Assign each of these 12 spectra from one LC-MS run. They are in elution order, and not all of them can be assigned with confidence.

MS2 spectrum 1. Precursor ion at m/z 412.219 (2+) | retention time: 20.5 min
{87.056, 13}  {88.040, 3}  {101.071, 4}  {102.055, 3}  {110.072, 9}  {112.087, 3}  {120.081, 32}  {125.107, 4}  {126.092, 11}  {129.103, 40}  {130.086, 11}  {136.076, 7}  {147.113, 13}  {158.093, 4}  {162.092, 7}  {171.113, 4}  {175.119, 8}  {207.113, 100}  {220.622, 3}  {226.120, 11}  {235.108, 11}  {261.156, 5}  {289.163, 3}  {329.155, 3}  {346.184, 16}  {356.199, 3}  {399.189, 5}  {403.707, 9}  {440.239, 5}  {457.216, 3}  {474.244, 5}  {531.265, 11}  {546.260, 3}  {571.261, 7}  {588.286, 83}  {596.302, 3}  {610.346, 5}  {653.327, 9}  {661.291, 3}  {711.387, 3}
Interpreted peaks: {"y1": 147.113, "y2": 261.156, "y5": 596.302, "y6": 653.327, "b1": 171.113, "y1-H2O": 129.103, "y1-NH3": 130.086, "b4-NH3": 399.189, "b5-NH3": 546.260, "precursor-NH3^2+": 403.707, "imm N": 87.056, "imm F": 120.081}
Putative IDs:
1) [Acetyl]-KGTSFNK (fair, 65%)
2) another sequence or form (speculative, 35%)

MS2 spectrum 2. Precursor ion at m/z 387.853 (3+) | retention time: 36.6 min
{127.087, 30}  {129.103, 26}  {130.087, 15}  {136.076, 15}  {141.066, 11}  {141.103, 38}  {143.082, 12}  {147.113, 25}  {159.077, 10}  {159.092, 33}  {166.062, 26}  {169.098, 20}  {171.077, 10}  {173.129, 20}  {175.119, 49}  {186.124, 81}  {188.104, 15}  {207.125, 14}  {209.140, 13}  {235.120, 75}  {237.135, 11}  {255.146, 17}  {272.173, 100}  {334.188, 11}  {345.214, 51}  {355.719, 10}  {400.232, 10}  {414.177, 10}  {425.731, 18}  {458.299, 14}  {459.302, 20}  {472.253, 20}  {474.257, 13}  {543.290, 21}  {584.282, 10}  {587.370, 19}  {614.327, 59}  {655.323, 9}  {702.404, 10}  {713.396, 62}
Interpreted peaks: none
Putative IDs: unknown

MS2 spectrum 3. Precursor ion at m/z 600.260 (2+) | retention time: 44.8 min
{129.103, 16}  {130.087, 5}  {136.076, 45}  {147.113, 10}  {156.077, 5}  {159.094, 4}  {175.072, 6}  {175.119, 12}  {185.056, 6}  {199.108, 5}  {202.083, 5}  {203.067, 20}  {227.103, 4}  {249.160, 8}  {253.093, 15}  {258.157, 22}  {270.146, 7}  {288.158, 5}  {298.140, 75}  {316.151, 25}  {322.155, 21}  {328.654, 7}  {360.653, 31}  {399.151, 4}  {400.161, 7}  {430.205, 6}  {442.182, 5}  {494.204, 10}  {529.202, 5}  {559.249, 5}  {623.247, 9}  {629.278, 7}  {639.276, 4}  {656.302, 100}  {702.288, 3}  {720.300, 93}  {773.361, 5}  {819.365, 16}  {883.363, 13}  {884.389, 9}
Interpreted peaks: {"y1": 175.119, "y2": 322.155, "y4": 494.204, "y5": 623.247, "y6": 720.300, "y6^2+": 360.653, "y7": 883.363, "y7^2+": 442.182, "b2": 203.067, "b3": 316.151, "y2-CH4SO": 258.157, "y4-CH4SO": 430.205, "y5-CH4SO": 559.249, "y6-CH4SO": 656.302, "y6-H2O": 702.288, "y6-CH4SO^2+": 328.654, "y7-CH4SO": 819.365, "b2-H2O": 185.056, "b3-H2O": 298.140, "a2": 175.072, "a3": 288.158, "int PE-CO": 199.108, "int PE": 227.103, "int PEGD": 399.151, "imm Y": 136.076}
Putative IDs:
1) DSLYPEGDM[Oxidation]R at M+1 (firm, 99%)
Mods: oxidation on M9 | Elemental formula: C49H75N13O20S | Monoisotopic mass: 1197.4972 Da | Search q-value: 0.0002

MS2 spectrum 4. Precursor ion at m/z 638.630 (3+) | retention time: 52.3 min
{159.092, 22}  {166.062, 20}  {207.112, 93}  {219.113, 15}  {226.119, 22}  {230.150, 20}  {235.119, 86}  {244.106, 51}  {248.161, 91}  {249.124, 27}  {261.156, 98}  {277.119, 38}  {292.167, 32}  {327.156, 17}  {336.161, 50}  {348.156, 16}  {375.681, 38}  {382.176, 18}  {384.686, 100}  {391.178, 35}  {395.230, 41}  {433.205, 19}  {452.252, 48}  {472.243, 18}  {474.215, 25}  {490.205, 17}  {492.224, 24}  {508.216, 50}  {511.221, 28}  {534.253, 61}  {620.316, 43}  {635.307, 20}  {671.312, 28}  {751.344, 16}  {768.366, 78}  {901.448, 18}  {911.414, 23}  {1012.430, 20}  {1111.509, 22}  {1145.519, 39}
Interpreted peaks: {"y2": 261.156, "y4": 433.205, "y5": 534.253, "y6": 671.312, "y6^2+": 336.161, "y7": 768.366, "y7^2+": 384.686, "y9": 1012.430, "y10": 1111.509, "b3": 382.176, "b4": 511.221, "b7": 901.448, "b9": 1145.519, "y6-H2O^2+": 327.156, "y7-NH3": 751.344, "y7-H2O^2+": 375.681, "a2": 207.112, "int AF": 219.113, "int PH": 235.119, "int FE-CO": 249.124, "int FE": 277.119, "int YK": 292.167, "int AFE": 348.156, "int KVED": 472.243, "int PHTGD": 508.216}
Putative IDs:
1) YAFEYKVEDPHTGDNK at M+1 (firm, 99%)
Mods: none | Elemental formula: C86H121N21O29 | Monoisotopic mass: 1911.8639 Da | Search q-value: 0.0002

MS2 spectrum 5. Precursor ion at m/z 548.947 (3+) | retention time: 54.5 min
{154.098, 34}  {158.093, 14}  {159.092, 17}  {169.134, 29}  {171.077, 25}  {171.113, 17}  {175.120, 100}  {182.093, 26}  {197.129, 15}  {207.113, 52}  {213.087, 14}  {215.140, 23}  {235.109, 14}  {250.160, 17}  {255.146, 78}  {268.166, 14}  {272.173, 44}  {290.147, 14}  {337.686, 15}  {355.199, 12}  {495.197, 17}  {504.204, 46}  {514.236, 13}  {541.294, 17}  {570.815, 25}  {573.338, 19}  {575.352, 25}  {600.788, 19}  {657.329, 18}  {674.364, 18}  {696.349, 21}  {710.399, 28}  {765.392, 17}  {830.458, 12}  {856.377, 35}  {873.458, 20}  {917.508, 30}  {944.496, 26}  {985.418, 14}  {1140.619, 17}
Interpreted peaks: {"y5": 674.364, "y5^2+": 337.686, "y7": 830.458, "y12^2+": 696.349, "b2": 171.113}
Putative IDs:
1) GIT[Dehydrated]EETTTGVHNLYK (speculative, 25%)
2) another sequence or form (fair, 75%)

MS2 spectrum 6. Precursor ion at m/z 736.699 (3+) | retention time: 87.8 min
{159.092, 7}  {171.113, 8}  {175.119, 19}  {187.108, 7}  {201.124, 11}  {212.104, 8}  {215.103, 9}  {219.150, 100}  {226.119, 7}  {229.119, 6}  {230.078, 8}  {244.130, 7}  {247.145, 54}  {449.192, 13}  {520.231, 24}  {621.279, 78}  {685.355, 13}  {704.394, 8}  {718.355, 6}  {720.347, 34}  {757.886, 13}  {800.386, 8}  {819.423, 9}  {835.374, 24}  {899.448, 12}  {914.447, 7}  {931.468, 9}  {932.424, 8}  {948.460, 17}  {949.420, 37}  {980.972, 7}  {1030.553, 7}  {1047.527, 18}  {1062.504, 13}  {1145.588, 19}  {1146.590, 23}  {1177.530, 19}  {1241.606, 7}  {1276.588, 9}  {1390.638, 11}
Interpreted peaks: {"y1": 175.119, "y3": 449.192, "y4": 520.231, "y5": 621.279, "y6": 720.347, "y7": 835.374, "y8": 949.420, "y9": 1062.504, "y10": 1177.530, "y11": 1276.588, "y12": 1390.638, "y17^2+": 980.972, "b2": 247.145, "b9": 1030.553, "b10": 1145.588, "a2": 219.150, "int VD-CO": 187.108, "int VT": 201.124, "int VD": 215.103, "int DL": 229.119, "int ND": 230.078, "int DK": 244.130, "b10 iso1": 1146.590}
Putative IDs:
1) FVVDLDKNVDINDVTANC[Carbamidomethyl]R at M+1 (firm, 99%)
Mods: carbamidomethylation on C18 | Elemental formula: C93H151N27O33S | Monoisotopic mass: 2206.0688 Da | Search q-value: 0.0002

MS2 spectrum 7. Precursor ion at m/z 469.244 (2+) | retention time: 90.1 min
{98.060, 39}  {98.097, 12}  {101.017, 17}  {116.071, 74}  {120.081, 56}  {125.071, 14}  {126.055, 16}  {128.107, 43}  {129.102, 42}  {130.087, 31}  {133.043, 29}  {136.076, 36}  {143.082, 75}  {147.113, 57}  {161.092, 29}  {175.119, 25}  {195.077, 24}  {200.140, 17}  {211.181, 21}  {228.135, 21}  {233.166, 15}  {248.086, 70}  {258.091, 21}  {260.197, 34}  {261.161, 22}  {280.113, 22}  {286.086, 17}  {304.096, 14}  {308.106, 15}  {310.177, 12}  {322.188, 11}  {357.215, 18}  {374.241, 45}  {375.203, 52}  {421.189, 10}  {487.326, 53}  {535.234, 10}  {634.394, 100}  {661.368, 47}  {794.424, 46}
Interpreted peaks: {"y1": 147.113, "y2": 260.197, "y3": 374.241, "y4": 487.326, "y5": 634.394, "y6": 794.424, "b2": 304.096, "y1-H2O": 129.102, "y1-NH3": 130.087, "y3-NH3": 357.215, "b2-H2O": 286.086, "a1": 116.071, "int LN-CO": 200.140, "int LN": 228.135, "int FL-CO": 233.166, "int FL": 261.161, "int C[Carbamidomethyl]F-CO": 280.113, "int C[Carbamidomethyl]F": 308.106, "int FLN": 375.203, "int C[Carbamidomethyl]FL": 421.189, "int C[Carbamidomethyl]FLN": 535.234, "imm F": 120.081, "imm C(cam)": 133.043}
Putative IDs:
1) [Acetyl]-TC[Carbamidomethyl]FLNLK (good, 90%)
Mods: acetylation on the N-terminus and carbamidomethylation on C2 | Elemental formula: C42H68N10O12S | Monoisotopic mass: 936.4739 Da | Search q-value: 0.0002

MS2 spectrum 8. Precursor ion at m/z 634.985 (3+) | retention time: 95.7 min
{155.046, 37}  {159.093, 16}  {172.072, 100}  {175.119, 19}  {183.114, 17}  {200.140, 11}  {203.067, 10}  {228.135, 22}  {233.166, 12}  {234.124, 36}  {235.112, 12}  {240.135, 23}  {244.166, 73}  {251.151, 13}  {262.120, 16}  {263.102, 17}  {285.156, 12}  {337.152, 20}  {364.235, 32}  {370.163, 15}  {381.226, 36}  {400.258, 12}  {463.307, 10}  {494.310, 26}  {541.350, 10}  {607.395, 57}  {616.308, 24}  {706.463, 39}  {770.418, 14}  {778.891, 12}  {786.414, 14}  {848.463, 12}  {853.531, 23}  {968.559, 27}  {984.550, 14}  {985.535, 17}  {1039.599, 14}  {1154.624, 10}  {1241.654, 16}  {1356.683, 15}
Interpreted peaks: {"y2": 244.166, "y3": 381.226, "y4": 494.310, "y5": 607.395, "y6": 706.463, "y7": 853.531, "y8": 968.559, "y9": 1039.599, "y10": 1154.624, "y11": 1241.654, "y12": 1356.683, "b2": 172.072, "b3": 285.156, "b2-NH3": 155.046, "int NL-CO": 200.140, "int DS": 203.067, "int NL": 228.135, "int NF-CO": 234.124, "int LH": 251.151, "int NF": 262.120, "int FD": 263.102, "int ILH": 364.235, "int VILH": 463.307}
Putative IDs:
1) GNLNFDSDADFVILHPK at M+1 (good, 95%)
Mods: none | Elemental formula: C86H128N22O27 | Monoisotopic mass: 1900.9319 Da | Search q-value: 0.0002

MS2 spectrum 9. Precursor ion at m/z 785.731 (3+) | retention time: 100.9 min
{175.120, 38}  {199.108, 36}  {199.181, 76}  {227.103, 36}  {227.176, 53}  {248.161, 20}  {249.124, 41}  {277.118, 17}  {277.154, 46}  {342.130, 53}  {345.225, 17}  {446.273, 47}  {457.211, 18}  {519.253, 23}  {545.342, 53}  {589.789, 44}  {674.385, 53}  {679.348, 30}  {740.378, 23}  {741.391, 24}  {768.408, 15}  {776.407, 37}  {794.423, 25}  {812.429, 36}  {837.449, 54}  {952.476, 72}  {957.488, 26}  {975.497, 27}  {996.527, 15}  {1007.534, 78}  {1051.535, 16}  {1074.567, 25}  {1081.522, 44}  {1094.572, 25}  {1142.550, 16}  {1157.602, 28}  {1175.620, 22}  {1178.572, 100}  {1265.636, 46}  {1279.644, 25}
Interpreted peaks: {"y1": 175.120, "y3": 345.225, "y4": 446.273, "y5": 545.342, "y6": 674.385, "y7": 837.449, "y8": 952.476, "y9": 1081.522, "y10": 1178.572, "y10^2+": 589.789, "b2": 277.118, "b6": 741.391, "b7": 812.429, "b8": 975.497, "b9": 1074.567, "b10": 1175.620, "b7-H2O": 794.423, "b8-H2O": 957.488, "b10-H2O": 1157.602, "a2": 249.124, "int TP": 199.108, "int PE": 227.103, "int PED": 342.130}
Putative IDs:
1) EFLTLHAYVTPEDYEVTGIR at M+2 (firm, 99%)
Mods: none | Elemental formula: C108H161N25O34 | Monoisotopic mass: 2352.1638 Da | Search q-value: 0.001

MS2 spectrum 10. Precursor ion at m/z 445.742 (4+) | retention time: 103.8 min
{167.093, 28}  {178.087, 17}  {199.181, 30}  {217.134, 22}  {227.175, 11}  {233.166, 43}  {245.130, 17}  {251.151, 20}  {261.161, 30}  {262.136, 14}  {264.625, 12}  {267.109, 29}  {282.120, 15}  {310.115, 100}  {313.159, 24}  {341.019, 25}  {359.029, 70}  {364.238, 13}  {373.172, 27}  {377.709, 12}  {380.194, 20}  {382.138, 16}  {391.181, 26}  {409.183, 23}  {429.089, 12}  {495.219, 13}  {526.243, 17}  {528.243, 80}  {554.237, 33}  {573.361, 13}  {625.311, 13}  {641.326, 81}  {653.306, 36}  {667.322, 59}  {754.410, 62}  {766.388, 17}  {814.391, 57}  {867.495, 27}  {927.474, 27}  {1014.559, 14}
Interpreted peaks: {"y3": 391.181, "y4": 528.243, "y4^2+": 264.625, "y5": 641.326, "y6": 754.410, "y6^2+": 377.709, "y7": 867.495, "y8": 1014.559, "b3": 409.183, "b5": 653.306, "b6": 766.388, "y3-H2O": 373.172, "a5": 625.311, "int ILH": 364.238, "int LHE": 380.194, "int HED": 382.138, "int LHED": 495.219, "int DH[Carbamidomethyl]PF": 554.237}
Putative IDs:
1) VDH[Carbamidomethyl]PFLFLILHEDK (tentative, 45%)
2) [Carbamidomethyl]-VDHPFLFLILHEDK (speculative, 20%)
3) VD[Carbamidomethyl]HPFLFLILHEDK (speculative, 5%)
4) another sequence or form (speculative, 30%)
The doubt is over which residue is modified.

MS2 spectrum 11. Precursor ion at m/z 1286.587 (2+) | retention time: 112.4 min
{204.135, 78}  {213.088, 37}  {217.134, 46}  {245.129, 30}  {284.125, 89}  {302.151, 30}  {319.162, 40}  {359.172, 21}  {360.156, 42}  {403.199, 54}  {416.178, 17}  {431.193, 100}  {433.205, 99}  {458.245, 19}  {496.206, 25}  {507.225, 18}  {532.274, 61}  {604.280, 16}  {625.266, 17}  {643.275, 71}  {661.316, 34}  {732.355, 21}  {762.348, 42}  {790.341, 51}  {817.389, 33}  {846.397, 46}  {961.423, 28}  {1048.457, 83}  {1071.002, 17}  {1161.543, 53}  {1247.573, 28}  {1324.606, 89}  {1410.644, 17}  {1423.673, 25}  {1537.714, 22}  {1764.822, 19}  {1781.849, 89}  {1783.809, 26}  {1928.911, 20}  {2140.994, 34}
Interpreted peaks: {"y2": 204.135, "y3": 319.162, "y4": 433.205, "y5": 532.274, "y6": 661.316, "y7": 732.355, "y8": 846.397, "y9": 961.423, "y10": 1048.457, "y11": 1161.543, "y12": 1324.606, "y13": 1423.673, "y14": 1537.714, "y16": 1781.849, "y17": 1928.911, "y19": 2140.994, "y19^2+": 1071.002, "b2": 245.129, "b3": 302.151, "b4": 431.193, "b6": 643.275, "b7": 790.341, "b11": 1247.573, "b12": 1410.644, "y4-NH3": 416.178, "y16-NH3": 1764.822, "b6-H2O": 625.266, "a2": 217.134, "a4": 403.199, "a7": 762.348, "int PD": 213.088, "int PGE": 284.125, "int PFN": 359.172, "int PDF": 360.156, "int PFNV": 458.245, "int PGEPD": 496.206, "int DFPF": 507.225, "int PDFPF": 604.280}
Putative IDs:
1) FPGEPDFPFNVYLSDNAEVNDGK at M+1 (firm, 99%)
Mods: none | Elemental formula: C117H163N27O39 | Monoisotopic mass: 2570.1601 Da | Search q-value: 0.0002

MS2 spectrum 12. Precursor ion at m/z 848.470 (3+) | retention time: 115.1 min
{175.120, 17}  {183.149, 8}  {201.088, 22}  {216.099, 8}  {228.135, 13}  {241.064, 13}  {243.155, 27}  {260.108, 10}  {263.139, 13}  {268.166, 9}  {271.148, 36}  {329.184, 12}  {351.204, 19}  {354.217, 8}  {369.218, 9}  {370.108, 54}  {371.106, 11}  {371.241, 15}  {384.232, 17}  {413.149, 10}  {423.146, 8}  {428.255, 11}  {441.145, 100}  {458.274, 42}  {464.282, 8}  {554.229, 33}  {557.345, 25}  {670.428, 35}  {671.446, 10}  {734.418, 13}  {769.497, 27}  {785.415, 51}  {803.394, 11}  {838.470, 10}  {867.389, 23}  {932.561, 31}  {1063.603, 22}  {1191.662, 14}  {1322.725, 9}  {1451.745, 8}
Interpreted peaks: {"y1": 175.120, "y3": 371.241, "y4": 458.274, "y5": 557.345, "y6": 670.428, "y7": 769.497, "y8": 932.561, "y9": 1063.603, "y10": 1191.662, "y12": 1451.745, "b2": 271.148, "b3": 384.232, "y3-NH3": 354.217, "a2": 243.155, "int IGG": 228.135, "int MQ": 260.108, "int YV": 263.139, "int PLG": 268.166, "int GTIG": 329.184}
Putative IDs:
1) [Delta:H(2)C(2)]-LMLPLGTIGGLEMQMYVIVSPVR (good, 85%)
2) another sequence or form (speculative, 15%)
Mods: an acetaldehyde adduct on the N-terminus | Monoisotopic mass: 2542.3725 Da | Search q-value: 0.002

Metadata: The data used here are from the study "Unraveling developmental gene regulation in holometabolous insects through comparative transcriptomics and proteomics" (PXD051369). Origin (species): Bombyx mori. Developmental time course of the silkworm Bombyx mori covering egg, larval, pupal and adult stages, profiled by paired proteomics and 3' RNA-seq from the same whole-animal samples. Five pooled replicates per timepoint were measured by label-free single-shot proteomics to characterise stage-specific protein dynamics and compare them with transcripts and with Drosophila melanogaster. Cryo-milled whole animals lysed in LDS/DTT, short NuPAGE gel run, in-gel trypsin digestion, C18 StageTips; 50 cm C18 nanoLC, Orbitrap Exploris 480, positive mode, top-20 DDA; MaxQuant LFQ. Sample details: material: whole animal; time: pupa, day 3 post-pupation; stage: pupa. Proteins were digested with trypsin. Instrument and fragmentation method: Orbitrap Exploris 480, HCD.